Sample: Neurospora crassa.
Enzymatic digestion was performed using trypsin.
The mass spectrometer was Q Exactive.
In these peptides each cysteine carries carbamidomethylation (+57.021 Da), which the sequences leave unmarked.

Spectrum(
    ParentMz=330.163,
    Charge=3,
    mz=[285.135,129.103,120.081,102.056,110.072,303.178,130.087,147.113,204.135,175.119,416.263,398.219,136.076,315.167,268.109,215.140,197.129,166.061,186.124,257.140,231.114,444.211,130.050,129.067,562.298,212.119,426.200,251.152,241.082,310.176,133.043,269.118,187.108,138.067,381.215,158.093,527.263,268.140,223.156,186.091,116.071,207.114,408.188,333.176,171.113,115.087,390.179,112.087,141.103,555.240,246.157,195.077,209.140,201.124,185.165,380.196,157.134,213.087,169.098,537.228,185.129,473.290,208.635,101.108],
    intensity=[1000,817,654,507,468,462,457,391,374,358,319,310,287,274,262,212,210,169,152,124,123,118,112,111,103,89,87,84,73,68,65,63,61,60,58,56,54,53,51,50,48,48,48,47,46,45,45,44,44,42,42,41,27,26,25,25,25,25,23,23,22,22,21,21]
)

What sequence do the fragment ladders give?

The precursor's neutral mass is 987.467 Da, given m/z 330.163 and charge 3+.

y-ion ladder, read starting at the C-terminus, from H2O plus a proton (19.018):
y1 147.113: +128.095 = K
y2 204.135: +57.022 = G
y3 333.176: +129.041 = E
Difference between MH+ and the last y ion: 655.30 = an unassigned stretch

b series, read from the N-terminus, beginning at a proton (1.007):
b2 285.135: +284.128 = possibly F + H
b3 398.219: +113.084 = L/I
b4 527.263: +129.044 = E

Given the precursor mass, the b ion at 527.263 and the y ion at 333.176 break bonds that are 129.04 apart: E

From these steps alone: [284.128]LEEEGK. Any L could be I.

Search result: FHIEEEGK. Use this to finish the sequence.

284.128 Da is FH, whose residues add up to 284.127.
Calculated mass 987.466 Da; observed 987.467 Da.

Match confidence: high
Fragment matches: 147.113 y1; 204.135 y2; 333.176 y3; 285.135 b2; 398.219 b3; 527.263 b4; 129.103 y1-H2O; 130.087 y1-NH3; 186.124 y2-H2O; 187.108 y2-NH3; 315.167 y3-H2O; 444.211 y4-H2O; 257.140 a2; 223.156 internal-HI-CO; 251.152 internal-HI; 380.196 internal-HIE; 101.108 K immonium; 102.056 E immonium; 110.072 H immonium; 120.081 F immonium